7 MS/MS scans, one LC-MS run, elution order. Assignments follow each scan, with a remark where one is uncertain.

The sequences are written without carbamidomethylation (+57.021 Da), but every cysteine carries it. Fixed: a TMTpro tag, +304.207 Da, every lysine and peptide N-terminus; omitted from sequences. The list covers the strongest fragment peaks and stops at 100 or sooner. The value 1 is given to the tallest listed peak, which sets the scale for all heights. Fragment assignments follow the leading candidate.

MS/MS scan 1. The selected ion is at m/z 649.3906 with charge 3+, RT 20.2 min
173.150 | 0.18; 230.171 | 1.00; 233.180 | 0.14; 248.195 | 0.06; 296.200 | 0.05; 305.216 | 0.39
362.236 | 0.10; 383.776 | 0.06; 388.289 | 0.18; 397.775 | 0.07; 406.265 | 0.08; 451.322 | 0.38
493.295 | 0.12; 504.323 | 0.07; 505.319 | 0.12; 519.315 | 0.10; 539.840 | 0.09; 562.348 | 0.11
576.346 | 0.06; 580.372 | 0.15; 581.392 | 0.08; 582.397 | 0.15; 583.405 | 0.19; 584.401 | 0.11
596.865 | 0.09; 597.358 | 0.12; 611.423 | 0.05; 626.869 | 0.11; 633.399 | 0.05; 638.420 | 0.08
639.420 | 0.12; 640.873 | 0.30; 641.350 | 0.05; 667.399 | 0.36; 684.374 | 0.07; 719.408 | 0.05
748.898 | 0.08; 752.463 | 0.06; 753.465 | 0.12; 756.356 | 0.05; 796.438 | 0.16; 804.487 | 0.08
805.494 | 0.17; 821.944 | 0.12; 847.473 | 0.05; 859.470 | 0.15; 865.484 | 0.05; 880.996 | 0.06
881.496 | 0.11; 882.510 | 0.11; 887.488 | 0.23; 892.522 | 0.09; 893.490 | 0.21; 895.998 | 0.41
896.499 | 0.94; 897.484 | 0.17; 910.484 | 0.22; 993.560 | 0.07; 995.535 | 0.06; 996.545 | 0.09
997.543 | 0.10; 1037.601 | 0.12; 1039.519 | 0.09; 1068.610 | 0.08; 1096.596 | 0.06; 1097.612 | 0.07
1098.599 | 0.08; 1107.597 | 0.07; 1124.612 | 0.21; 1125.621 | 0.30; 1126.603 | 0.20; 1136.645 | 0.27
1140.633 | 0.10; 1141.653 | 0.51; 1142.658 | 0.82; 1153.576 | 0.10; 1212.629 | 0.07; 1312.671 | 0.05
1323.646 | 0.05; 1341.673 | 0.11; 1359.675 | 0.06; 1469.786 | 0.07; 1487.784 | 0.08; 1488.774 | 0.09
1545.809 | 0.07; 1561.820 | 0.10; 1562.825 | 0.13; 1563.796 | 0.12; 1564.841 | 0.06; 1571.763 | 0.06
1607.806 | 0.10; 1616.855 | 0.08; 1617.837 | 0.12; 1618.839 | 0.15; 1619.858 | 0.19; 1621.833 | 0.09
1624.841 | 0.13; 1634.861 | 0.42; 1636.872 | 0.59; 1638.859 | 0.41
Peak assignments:
| m/z | ion |
|---|---|
| 451.322 | y1 +K |
| 406.265 | b1 +T |
| 753.465 | b4 +FTV |
| 881.496 | b5 +Q |
| 1037.601 | b6 +R |
| 519.315 | b6^2 |
| 597.358 | b8^2 +GV |
| 640.873 | b9^2 +S |
| 892.522 | y6-17 |
| 305.216 | cleaved tag |
Likeliest peptide: TFTVQRGVSTNK
Assignment confidence: about even
Competing matches: none in contention
Further peaks fit a co-eluting peptide: GKNENESEK, 3+, precursor 649.71. Ions: y3 667.399, y4 796.438, y5 910.484, y7 1153.576

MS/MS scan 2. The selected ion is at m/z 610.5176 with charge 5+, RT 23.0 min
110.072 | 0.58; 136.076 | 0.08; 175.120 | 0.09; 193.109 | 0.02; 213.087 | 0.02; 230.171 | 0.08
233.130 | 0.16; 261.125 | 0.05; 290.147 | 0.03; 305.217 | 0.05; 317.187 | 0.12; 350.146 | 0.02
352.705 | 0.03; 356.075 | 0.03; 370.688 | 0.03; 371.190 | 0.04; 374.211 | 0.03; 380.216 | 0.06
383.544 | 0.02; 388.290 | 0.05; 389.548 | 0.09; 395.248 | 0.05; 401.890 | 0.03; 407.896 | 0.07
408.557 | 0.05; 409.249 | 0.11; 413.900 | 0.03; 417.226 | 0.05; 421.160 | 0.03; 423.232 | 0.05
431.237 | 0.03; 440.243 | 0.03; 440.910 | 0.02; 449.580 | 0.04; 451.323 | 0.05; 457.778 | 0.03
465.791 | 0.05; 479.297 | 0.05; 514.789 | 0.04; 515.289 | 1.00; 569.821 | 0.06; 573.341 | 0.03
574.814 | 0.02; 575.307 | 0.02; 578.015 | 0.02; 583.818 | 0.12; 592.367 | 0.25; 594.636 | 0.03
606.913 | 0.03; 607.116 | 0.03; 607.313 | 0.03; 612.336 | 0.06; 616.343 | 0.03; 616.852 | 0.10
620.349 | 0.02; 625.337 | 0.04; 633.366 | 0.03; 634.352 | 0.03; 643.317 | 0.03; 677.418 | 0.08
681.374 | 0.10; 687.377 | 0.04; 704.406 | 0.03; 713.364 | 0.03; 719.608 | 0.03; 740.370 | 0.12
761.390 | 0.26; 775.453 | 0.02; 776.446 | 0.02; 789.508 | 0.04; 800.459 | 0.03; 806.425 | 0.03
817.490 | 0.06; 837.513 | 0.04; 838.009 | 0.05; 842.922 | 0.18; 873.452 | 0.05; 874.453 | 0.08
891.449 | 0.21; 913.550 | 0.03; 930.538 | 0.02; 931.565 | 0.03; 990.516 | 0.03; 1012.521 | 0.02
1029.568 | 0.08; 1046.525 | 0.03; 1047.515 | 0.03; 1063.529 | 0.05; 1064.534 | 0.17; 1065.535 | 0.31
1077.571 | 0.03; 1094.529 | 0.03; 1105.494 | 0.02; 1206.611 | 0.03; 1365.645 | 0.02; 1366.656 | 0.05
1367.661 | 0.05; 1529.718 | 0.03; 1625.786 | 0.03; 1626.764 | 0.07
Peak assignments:
| m/z | ion |
|---|---|
| 451.323 | y1 +K |
| 677.418 | y3 +PE |
| 465.791 | y5^2 +PR |
| 573.341 | y7^2 +SQ |
| 616.852 | y8^2 +S |
| 681.374 | y9^2 +E |
| 761.390 | y10^2 +C |
| 842.922 | y11^2 +Y |
| 891.449 | y12^2 +P |
| 594.636 | y12^3 |
| 633.366 | b3 +RGD |
| 317.187 | b3^2 |
| 704.406 | b4 +A |
| 352.705 | b4^2 |
| 817.490 | b5 +L |
| 409.249 | b5^2 |
| 457.778 | b6^2 +P |
| 1029.568 | b7 +D |
| 515.289 | b7^2 |
| 583.818 | b8^2 +H |
| 389.548 | b8^3 |
| 423.232 | b9^3 +T |
| 913.550 | y5-17 |
| 616.343 | b3-17 |
| 687.377 | b4-17 |
| 800.459 | b5-17 |
| 574.814 | b8-18^2 |
| 575.307 | b8-17^2 |
| 625.337 | b9-18^2 |
| 606.913 | p-18^5 |
| 607.116 | p-17^5 |
| 213.087 | internal PD |
| 233.130 | internal PY-28 |
| 261.125 | internal PY |
| 350.146 | internal PDH |
| 421.160 | internal PYC |
| 110.072 | imm(H) |
| 136.076 | imm(Y) |
| 305.217 | cleaved tag |
| 607.313 | p-17^5 M+1 |
Likeliest peptide: RGDALPDHTPYCESSQPRPEK
Assignment confidence: almost certain
Competing matches: none in contention

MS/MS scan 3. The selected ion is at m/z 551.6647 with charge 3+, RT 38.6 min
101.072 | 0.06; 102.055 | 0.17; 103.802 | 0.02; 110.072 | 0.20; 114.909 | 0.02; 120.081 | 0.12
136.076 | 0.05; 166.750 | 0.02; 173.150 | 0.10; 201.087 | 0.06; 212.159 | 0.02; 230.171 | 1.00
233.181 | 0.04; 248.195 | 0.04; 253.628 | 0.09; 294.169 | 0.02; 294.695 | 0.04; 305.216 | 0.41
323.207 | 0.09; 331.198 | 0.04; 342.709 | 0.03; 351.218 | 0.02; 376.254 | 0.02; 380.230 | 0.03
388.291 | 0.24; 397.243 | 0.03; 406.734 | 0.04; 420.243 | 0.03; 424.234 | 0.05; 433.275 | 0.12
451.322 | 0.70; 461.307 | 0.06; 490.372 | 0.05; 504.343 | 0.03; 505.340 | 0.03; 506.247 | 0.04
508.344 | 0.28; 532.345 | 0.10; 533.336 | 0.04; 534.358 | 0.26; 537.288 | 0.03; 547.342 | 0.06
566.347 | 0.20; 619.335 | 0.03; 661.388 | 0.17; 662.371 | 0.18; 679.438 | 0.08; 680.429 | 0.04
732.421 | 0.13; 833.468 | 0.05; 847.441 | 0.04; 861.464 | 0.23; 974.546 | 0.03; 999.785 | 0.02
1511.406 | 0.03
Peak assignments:
| m/z | ion |
|---|---|
| 451.322 | y1 +K |
| 566.347 | y2 +D |
| 679.438 | y3 +I |
| 433.275 | b1 +Q |
| 532.345 | b2 +V |
| 661.388 | b3 +E |
| 732.421 | b4 +A |
| 861.464 | b5 +E |
| 974.546 | b6 +L |
| 504.343 | a2 |
| 833.468 | a5 |
| 101.072 | imm(Q) |
| 102.055 | imm(E) |
| 305.216 | cleaved tag |
Likeliest peptide: QVEAELIDK
Assignment confidence: almost certain
Competing matches: none in contention

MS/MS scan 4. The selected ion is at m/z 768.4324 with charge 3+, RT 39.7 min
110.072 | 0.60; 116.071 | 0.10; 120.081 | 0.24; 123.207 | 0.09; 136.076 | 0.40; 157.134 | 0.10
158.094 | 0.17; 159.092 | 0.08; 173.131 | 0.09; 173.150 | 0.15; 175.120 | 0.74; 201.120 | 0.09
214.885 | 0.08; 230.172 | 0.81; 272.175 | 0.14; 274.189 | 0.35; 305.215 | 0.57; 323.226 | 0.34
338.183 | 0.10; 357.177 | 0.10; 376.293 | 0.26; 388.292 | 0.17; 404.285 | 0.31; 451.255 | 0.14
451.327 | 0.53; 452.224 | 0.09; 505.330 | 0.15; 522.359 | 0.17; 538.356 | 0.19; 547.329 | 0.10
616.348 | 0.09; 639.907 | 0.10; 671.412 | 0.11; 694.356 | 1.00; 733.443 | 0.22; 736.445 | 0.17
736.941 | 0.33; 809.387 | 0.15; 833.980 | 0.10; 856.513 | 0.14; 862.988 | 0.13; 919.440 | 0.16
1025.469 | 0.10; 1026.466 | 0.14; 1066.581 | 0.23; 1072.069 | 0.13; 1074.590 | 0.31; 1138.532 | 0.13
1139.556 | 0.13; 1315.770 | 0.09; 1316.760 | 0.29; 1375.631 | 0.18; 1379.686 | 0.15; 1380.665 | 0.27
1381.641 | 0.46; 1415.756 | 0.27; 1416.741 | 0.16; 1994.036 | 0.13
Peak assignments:
| m/z | ion |
|---|---|
| 175.120 | y1 +R |
| 338.183 | y2 +Y |
| 694.356 | y5 +NEL |
| 809.387 | y6 +D |
| 1025.469 | y8 +SE |
| 1138.532 | y9 +L |
| 404.285 | b1 +V |
| 505.330 | b2 +T |
| 733.443 | b4 +ID |
| 639.907 | b6^2 +KL |
| 158.094 | y1-17 |
| 376.293 | a1 |
| 357.177 | internal NEL |
| 136.076 | imm(Y) |
| 305.215 | cleaved tag |
Likeliest peptide: VTIDKLSEDNELYR
Assignment confidence: almost certain
Competing matches: none in contention

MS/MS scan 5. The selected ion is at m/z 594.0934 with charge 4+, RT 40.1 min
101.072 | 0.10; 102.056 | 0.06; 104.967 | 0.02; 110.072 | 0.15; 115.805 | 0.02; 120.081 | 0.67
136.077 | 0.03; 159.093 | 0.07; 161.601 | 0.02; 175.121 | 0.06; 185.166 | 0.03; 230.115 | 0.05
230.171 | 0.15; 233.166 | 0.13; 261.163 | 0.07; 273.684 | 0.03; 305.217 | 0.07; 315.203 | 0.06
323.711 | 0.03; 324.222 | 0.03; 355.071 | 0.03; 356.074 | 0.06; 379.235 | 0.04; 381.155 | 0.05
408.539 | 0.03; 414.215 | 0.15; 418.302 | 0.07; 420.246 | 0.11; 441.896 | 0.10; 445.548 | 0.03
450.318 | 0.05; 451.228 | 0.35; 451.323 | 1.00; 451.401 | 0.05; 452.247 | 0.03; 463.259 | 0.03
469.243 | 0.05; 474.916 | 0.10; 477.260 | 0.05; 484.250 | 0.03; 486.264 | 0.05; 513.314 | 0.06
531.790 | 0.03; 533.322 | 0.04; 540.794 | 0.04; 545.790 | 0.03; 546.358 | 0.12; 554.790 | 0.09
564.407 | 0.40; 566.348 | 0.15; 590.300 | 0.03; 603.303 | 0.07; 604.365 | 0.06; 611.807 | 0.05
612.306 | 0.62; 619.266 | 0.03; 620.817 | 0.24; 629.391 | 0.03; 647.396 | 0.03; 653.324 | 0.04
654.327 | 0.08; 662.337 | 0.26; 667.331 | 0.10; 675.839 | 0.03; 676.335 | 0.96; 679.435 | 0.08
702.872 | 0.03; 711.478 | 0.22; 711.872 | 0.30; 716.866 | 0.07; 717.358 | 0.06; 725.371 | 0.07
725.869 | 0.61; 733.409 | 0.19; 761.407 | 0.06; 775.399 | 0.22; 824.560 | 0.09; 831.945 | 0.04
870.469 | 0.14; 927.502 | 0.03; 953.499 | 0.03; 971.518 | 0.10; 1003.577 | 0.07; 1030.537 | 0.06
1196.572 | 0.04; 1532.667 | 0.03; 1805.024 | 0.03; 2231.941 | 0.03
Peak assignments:
| m/z | ion |
|---|---|
| 451.323 | y1 +K |
| 564.407 | y2 +I |
| 711.478 | y3 +F |
| 824.560 | y4 +L |
| 420.246 | b1 +D |
| 604.365 | b3 +IA |
| 733.409 | b4 +E |
| 870.469 | b5 +H |
| 971.518 | b6 +T |
| 486.264 | b6^2 |
| 554.790 | b7^2 +H |
| 612.306 | b8^2 +D |
| 408.539 | b8^3 |
| 676.335 | b9^2 +Q |
| 451.228 | b9^3 |
| 725.869 | b10^2 +V |
| 484.250 | b10^3 |
| 775.399 | b11^2 +V |
| 831.945 | b12^2 +L |
| 953.499 | b6-18 |
| 477.260 | b6-18^2 |
| 545.790 | b7-18^2 |
| 603.303 | b8-18^2 |
| 667.331 | b9-18^2 |
| 716.866 | b10-18^2 |
| 717.358 | b10-17^2 |
| 233.166 | internal LF-28 |
| 261.163 | internal LF |
| 381.155 | internal HDQ |
| 101.072 | imm(Q) |
| 102.056 | imm(E) |
| 110.072 | imm(H) |
| 120.081 | imm(F) |
| 305.217 | cleaved tag |
Likeliest peptide: DIAEHTHDQVVLFIK
Assignment confidence: almost certain
Competing matches: none in contention

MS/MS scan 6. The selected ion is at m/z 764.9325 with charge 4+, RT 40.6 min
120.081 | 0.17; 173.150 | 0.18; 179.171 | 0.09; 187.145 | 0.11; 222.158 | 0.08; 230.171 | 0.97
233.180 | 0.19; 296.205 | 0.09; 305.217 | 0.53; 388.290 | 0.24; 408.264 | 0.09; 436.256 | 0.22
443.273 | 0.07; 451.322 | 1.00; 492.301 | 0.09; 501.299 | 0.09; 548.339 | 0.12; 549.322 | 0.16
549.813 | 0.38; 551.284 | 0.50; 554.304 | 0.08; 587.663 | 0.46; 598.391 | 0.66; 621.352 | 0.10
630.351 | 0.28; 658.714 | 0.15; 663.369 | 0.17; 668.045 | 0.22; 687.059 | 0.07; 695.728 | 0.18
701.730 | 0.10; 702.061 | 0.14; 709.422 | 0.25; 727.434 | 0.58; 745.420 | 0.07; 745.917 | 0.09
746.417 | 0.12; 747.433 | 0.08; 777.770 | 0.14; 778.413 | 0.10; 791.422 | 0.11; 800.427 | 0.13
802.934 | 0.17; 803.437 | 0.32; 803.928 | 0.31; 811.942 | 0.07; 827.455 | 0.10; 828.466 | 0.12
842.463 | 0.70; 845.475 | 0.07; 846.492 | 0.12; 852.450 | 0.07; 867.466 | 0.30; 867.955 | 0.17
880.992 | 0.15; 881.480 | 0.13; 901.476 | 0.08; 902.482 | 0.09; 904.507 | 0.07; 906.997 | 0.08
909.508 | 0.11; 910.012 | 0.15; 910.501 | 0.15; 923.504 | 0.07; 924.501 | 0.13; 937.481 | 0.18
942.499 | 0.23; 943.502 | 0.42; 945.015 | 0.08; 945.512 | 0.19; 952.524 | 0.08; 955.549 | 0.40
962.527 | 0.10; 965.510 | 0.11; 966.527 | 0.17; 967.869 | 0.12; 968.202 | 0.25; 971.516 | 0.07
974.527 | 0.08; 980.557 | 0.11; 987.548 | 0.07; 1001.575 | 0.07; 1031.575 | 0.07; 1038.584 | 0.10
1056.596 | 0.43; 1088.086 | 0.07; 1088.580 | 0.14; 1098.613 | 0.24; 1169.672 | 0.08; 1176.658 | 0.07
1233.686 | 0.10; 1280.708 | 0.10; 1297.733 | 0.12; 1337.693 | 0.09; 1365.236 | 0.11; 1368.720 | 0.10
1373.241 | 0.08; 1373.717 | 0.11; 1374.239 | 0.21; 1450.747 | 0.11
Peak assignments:
| m/z | ion |
|---|---|
| 451.322 | y1 +K |
| 598.391 | y2 +F |
| 727.434 | y3 +E |
| 842.463 | y4 +D |
| 955.549 | y5 +L |
| 1056.596 | y6 +T |
| 1169.672 | y7 +I |
| 1297.733 | y8 +Q |
| 980.557 | y11^2 +KDD |
| 436.256 | b1 +M |
| 551.284 | b2 +D |
| 492.301 | b3^2 +K |
| 549.322 | b4^2 +N |
| 709.422 | y3-18 |
| 1038.584 | y6-18 |
| 1280.708 | y8-17 |
| 408.264 | a1 |
| 663.369 | internal KDD |
| 791.422 | internal KDDQ |
| 120.081 | imm(F) |
| 305.217 | cleaved tag |
Likeliest peptide: MDKNKDDQITLDEFK
Assignment confidence: almost certain
Competing matches: none in contention

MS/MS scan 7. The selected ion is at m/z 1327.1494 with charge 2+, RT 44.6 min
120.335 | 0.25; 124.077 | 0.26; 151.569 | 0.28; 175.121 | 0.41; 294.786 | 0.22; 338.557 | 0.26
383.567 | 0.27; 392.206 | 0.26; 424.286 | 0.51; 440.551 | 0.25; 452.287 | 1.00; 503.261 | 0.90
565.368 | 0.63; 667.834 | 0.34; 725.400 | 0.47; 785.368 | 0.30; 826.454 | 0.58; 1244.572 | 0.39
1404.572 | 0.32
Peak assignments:
| m/z | ion |
|---|---|
| 175.121 | y1 +R |
| 503.261 | y5 |
| 1244.572 | y13 |
| 1404.572 | y14 +C |
| 452.287 | b1 +F |
| 565.368 | b2 +L |
| 725.400 | b3 +C |
| 826.454 | b4 +T |
| 785.368 | y8-18 |
| 424.286 | a1 |
Likeliest peptide: FLCTPLAAACPSGAEQGDAAGER
Assignment confidence: highly likely
Competing matches: none in contention

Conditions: The origin of the sample is Mus musculus. The sample: material: medial prefrontal cortex. Proteins were subjected to digestion with trypsin. The mass spectrometer was Orbitrap Fusion Lumos.